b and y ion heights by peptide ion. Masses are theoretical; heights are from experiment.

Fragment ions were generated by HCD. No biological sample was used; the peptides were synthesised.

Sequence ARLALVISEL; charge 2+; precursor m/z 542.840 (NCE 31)
1) 132.102/207 = y1+
2) 261.145/32 = y2+
3) 312.713/59 = b6++
4) 348.177/90 = y3+
5) 525.351/220 = b5+
6) 624.419/999 = b6+
7) 737.503/570 = b7+
8) 824.535/277 = b8+
9) 953.578/297 = b9+

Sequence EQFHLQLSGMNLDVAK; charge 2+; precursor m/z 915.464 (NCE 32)
1) 147.113/675 = y1+
2) 218.150/999 = y2+
3) 258.108/373 = b2+
4) 317.218/547 = y3+
5) 405.177/199 = b3+
6) 432.245/398 = y4+
7) 520.762/91 = b9++
8) 542.236/776 = b4+
9) 545.329/118 = y5+
10) 586.282/69 = b10++
11) 643.303/200 = b11++
12) 655.320/633 = b5+
13) 659.372/167 = y6+
14) 699.845/167 = b12++
15) 713.380/614 = y13++
16) 757.359/175 = b13++
17) 783.378/666 = b6+
18) 786.914/159 = y14++
19) 790.413/105 = y7+
20) 847.434/380 = y8+
21) 896.462/469 = b7+
22) 934.466/591 = y9+
23) 983.495/225 = b8+
24) 1040.516/173 = b9+
25) 1047.550/595 = y10+
26) 1171.556/190 = b10+
27) 1175.609/572 = y11+
28) 1285.599/145 = b11+
29) 1288.693/700 = y12+
30) 1425.752/256 = y13+
31) 1513.710/401 = b13+
32) 1612.779/113 = b14+

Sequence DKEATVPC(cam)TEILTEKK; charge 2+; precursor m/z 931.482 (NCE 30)
1) 147.113/40 = y1+
2) 244.129/79 = b2+
3) 275.208/82 = y2+
4) 373.172/102 = b3+
5) 404.250/25 = y3+
6) 444.209/103 = b4+
7) 505.298/41 = y4+
8) 545.257/97 = b5+
9) 609.824/34 = y10++
10) 618.382/72 = y5+
11) 644.325/326 = b6+
12) 731.466/36 = y6+
13) 873.969/70 = y15++
14) 1121.587/48 = y9+
15) 1218.640/999 = y10+
16) 1317.708/82 = y11+
17) 1418.756/74 = y12+
18) 1489.793/39 = y13+